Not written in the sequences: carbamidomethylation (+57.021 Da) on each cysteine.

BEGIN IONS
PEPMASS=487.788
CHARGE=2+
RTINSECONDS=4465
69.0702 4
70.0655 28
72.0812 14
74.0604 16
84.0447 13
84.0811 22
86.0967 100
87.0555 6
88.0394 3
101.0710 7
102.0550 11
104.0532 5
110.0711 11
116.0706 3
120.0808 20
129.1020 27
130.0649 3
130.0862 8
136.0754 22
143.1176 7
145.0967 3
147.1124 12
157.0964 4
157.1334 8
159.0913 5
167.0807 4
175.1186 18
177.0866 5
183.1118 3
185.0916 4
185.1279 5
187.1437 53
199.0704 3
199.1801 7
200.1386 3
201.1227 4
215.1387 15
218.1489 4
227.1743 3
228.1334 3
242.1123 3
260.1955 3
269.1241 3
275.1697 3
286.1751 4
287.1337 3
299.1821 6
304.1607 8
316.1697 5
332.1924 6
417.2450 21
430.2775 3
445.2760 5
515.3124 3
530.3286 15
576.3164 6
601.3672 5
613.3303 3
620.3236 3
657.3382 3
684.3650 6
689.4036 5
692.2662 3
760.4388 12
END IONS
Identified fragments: {"a1": 74.0604, "imm(K-17)": 84.0811, "imm(L/I)": 86.0967, "imm(N)": 87.0555, "imm(M)": 104.0532, "y1-18": 129.1020, "y1-17": 130.0862, "y1": 147.1124, "int LA-28": 157.1334, "int LA": 185.1279, "a2": 187.1437, "y2-18": 200.1386, "y2-17": 201.1227, "b2": 215.1387, "y2": 218.1489, "int LN": 228.1334, "b3": 286.1751, "int ALM": 316.1697, "y3": 332.1924, "y4": 445.2760, "y5": 576.3164, "y6": 689.4036, "y7": 760.4388}
Assignment: TLALMLNAK
Posterior probability: 99%
Chemical formula: C43H79N11O12S
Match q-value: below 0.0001
From protein: Amino acid transporter (MEDL_66542, A0A8S3VD63)
Protein's organism: Mytilus edulis
Precursor neutral mass: 973.561 Da

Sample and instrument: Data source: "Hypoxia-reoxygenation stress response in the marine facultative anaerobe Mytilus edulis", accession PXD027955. Taxon: Mytilus edulis. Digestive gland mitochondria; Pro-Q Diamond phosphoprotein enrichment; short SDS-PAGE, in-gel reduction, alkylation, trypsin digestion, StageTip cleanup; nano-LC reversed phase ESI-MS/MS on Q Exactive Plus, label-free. Sample details: material: digestive gland mitochondria; extract: phosphoprotein enrichment; treatment: normoxic control. Proteins were subjected to digestion with trypsin.